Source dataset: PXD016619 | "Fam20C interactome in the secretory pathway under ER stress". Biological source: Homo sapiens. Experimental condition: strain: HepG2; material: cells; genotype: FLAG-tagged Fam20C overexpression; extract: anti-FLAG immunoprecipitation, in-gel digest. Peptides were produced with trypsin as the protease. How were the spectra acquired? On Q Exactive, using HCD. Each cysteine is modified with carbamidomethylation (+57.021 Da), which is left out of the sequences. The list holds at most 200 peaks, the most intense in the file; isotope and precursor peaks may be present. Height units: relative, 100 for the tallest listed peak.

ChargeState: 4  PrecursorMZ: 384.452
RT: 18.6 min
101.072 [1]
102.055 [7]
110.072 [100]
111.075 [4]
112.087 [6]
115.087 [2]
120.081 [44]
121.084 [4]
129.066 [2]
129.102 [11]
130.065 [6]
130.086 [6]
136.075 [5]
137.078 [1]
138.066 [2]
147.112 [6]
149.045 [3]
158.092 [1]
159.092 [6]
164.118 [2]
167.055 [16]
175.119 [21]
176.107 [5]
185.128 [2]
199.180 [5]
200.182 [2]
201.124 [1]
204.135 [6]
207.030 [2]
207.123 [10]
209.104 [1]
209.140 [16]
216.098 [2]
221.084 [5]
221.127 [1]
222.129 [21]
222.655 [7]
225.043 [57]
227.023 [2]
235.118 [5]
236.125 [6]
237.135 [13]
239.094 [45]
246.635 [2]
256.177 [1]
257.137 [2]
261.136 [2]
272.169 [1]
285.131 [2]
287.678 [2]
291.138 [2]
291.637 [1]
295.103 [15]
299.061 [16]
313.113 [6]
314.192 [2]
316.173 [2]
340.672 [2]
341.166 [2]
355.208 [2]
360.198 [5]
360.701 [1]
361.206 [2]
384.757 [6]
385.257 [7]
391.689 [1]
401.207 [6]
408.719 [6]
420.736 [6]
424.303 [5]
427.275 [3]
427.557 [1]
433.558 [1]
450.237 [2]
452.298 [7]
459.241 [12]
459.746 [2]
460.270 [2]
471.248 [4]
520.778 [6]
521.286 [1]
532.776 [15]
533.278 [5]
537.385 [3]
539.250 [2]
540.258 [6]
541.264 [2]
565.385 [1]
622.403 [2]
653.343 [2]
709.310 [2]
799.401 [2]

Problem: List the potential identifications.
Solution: HVPHFTNEELRR (prob. 0.99)

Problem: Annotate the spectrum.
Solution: 102.06 -> imm. E, 110.07 -> imm. H, 111.08 -> imm. H 13C, 112.09 -> imm. R-NH3, 120.08 -> imm. F, 121.08 -> imm. F 13C, 158.09 -> y_1-NH3, 175.12 -> y_1, 207.12 -> internal-PH-CO, 209.14 -> a_2, 216.10 -> internal-TN, 222.66 -> y_3(2+), 235.12 -> internal-PH, 236.13 -> b_4(2+), 237.14 -> b_2, 314.19 -> y_2-NH3, 316.17 -> b_3-H2O, 401.21 -> y_9(3+), 408.72 -> y_6(2+), 427.28 -> y_3-NH3, 433.56 -> y_10(3+), 450.24 -> y_7-H2O(2+), 459.24 -> y_7(2+), 459.75 -> y_7(2+) 13C, 471.25 -> b_4, 532.78 -> y_8(2+), 533.28 -> y_8(2+) 13C, 799.40 -> y_6-NH3

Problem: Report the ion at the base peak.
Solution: m/z 110.072: imm. H, the immonium ion of histidine.

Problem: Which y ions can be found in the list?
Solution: y1, y3, y6, y7, y8, y9 and y10.

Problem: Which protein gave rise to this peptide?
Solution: FAST kinase domain-containing protein 3, mitochondrial (FASTKD3, Q14CZ7), residues 325 to 336.